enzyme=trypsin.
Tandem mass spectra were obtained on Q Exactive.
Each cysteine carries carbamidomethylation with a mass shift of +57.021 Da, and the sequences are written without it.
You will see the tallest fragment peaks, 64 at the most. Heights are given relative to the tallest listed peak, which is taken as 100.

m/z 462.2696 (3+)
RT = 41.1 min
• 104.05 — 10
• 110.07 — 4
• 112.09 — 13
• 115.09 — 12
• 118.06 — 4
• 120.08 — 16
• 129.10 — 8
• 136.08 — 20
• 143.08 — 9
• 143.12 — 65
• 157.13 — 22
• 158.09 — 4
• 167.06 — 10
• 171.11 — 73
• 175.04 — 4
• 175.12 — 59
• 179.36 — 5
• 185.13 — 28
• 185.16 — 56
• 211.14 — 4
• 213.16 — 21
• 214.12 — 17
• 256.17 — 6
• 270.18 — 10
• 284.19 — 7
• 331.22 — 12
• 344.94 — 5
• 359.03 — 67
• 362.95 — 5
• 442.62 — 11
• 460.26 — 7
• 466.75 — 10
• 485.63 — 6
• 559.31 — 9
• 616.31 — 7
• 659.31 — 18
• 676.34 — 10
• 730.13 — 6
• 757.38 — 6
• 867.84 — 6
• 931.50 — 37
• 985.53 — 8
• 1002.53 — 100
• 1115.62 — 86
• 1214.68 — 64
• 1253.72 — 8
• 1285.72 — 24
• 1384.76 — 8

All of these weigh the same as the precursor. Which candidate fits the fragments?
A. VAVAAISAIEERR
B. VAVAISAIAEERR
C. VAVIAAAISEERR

Option C, VAVIAAAISEERR. Matched b and y ion counts: 8 for A, 9 for B and 11 for C.

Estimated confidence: 99%
Annotated peaks:
ion	m/z
y1	175.12
y2	331.22
y3	460.26
y5	676.34
y8	931.50
y9	1002.53
y10	1115.62
y11	1214.68
y12	1285.72
b2	171.11
b3	270.18
y1-NH3	158.09
y5-NH3	659.31
a2	143.12
internal-AA-CO	115.09
internal-AA	143.08
internal-IA-CO	157.13
internal-IA	185.13
internal-VI-CO	185.16
internal-VI	213.16
internal-AAA	214.12
internal-IAA	256.17
internal-AVI	284.19
imm(R-NH3)	112.09